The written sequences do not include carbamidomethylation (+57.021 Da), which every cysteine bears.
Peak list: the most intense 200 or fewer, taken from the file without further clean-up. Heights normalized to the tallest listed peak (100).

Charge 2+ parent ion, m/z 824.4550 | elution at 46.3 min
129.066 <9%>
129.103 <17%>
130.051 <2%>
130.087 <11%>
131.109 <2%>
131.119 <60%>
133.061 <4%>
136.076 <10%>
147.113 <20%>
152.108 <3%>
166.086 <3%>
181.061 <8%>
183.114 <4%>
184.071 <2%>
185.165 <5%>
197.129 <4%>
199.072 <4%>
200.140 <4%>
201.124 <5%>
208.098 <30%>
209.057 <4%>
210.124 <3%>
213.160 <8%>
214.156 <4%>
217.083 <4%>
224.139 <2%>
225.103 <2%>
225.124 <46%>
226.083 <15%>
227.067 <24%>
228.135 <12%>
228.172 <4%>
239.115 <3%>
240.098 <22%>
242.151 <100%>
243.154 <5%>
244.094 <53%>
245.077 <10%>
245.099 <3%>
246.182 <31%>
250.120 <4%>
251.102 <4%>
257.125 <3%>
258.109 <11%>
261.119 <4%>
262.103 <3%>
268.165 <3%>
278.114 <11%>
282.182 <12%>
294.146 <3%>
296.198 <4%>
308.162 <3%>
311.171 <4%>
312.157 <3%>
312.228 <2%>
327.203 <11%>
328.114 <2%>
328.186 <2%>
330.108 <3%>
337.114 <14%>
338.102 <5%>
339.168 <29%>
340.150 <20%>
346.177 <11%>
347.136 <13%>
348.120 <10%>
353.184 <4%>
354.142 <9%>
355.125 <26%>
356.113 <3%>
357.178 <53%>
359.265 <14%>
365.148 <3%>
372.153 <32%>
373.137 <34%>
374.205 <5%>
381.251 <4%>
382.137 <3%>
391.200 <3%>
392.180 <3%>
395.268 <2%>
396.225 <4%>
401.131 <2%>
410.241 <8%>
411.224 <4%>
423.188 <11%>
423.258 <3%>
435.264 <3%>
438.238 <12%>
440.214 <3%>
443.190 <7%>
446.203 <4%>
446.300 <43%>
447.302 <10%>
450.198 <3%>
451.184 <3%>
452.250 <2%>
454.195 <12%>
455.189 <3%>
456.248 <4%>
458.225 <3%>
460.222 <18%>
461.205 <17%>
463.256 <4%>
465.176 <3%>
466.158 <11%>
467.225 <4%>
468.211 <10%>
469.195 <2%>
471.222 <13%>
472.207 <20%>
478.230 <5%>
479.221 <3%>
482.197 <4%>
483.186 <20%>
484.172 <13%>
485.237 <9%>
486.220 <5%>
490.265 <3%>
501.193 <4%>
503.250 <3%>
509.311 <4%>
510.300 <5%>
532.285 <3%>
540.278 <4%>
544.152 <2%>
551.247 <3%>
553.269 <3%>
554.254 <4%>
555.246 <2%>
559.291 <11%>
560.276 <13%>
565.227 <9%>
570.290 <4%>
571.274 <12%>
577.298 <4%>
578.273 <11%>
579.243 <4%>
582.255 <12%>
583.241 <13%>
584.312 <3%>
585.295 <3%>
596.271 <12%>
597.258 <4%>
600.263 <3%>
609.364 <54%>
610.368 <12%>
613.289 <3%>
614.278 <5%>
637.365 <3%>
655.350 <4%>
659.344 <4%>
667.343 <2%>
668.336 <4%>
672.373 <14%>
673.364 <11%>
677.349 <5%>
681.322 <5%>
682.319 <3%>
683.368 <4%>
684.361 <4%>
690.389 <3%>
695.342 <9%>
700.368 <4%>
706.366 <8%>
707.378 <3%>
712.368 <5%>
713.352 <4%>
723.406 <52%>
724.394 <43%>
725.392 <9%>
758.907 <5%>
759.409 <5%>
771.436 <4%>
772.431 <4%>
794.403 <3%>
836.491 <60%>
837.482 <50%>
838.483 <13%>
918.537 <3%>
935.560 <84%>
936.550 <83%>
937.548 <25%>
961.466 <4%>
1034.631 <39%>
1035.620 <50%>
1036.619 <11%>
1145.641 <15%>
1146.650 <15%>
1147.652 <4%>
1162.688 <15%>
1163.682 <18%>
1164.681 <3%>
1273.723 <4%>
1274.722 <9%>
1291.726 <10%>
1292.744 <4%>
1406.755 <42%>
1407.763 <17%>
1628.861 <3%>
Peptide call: LQDQ(deam)QVVINYSIVK (prob. 0.55) / LQDQQ(deam)VVINYSIVK (prob. 0.20) / LQDQQVVIN(deam)YSIVK (prob. 0.20)
The peaks do not settle the modification site.
Taxon: Homo sapiens
Measured neutral mass: 1646.895 Da
Interpreted peaks for the first candidate: 129.103 y1-18 | 130.087 y1-17 | 136.076 imm(Y) | 147.113 y1 | 183.114 internal SI-18 | 185.165 internal VI-28 | 200.140 internal QV-28 | 201.124 internal SI | 213.160 internal VI | 214.156 a2 | 217.083 internal DQ(deam)-28 | 224.139 b2-18 | 225.124 b2-17 | 228.135 internal QV | 228.172 y2-18 | 242.151 b2 | 243.154 b2 iso1 | 244.094 internal QD | 245.077 internal DQ(deam) | 245.099 internal QD iso1 | 246.182 y2 | 250.120 internal NY-28 | 251.102 internal YS | 258.109 internal Q(deam)Q | 278.114 internal NY | 312.228 internal VVI | 327.203 internal QVV | 339.168 b3-18 | 340.150 b3-17 | 347.136 internal NYS-18 | 357.178 b3 | 359.265 y3 | 365.148 internal NYS | 373.137 internal QDQ(deam) | 391.200 internal INY | 446.300 y4 | 447.302 y4 iso1 | 456.248 internal Q(deam)QVV | 458.225 a4 | 463.256 internal YSIV | 468.211 b4-18 | 469.195 b4-17 | 472.207 internal DQ(deam)QV | 478.230 internal INYS | 486.220 b4 | 490.265 internal VINY | 501.193 internal QDQ(deam)Q | 596.271 b5-18 | 597.258 b5-17 | 609.364 y5 | 610.368 y5 iso1 | 614.278 b5 | 637.365 y11-18^2 | 695.342 b6-18 | 713.352 b6 | 723.406 y6 | 758.907 y13-18^2 | 759.409 y13-18^2 iso1 | 794.403 b7-18 | 836.491 y7 | 918.537 y8-17 | 935.560 y8 | 1034.631 y9 | 1162.688 y10 | 1163.682 y10 iso1 | 1164.681 y10 iso2 | 1273.723 y11-18 | 1291.726 y11 | 1406.755 y12 | 1407.763 y12 iso1

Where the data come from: The sample under study is from Homo sapiens. Proteins were digested with trypsin. Note that fragmentation was by HCD.